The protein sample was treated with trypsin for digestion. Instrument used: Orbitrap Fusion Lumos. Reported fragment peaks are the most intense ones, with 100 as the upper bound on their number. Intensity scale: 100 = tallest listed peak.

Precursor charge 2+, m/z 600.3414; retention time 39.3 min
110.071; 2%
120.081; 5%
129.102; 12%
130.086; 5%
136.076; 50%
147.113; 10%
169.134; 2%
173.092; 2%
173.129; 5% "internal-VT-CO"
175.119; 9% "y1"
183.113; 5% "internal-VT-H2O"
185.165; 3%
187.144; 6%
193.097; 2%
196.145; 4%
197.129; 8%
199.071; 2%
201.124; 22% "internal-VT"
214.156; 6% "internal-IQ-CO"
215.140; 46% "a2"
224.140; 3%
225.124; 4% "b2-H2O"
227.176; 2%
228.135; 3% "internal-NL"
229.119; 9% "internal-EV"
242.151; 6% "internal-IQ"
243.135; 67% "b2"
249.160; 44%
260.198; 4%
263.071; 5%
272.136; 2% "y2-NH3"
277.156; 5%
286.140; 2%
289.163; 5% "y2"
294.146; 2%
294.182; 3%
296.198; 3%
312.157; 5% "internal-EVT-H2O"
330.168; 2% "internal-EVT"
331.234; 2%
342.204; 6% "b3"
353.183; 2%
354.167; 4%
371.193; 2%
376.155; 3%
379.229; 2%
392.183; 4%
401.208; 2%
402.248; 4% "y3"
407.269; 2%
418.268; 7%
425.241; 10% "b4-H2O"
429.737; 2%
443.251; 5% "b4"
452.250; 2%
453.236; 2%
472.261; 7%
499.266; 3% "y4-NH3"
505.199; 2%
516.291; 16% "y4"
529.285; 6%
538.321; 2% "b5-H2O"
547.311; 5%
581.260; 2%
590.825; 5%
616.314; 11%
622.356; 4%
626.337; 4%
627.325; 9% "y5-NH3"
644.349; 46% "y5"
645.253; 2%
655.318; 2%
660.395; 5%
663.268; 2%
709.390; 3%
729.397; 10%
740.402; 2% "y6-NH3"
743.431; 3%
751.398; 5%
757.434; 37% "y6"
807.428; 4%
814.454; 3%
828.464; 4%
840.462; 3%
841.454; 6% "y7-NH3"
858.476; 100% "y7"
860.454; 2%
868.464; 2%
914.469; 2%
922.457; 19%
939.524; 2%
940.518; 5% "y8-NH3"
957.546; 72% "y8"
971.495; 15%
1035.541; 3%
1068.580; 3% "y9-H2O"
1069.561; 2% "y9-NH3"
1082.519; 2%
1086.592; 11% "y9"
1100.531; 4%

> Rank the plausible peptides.
* LEVTIQNLNR - 99%

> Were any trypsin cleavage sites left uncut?
No, none.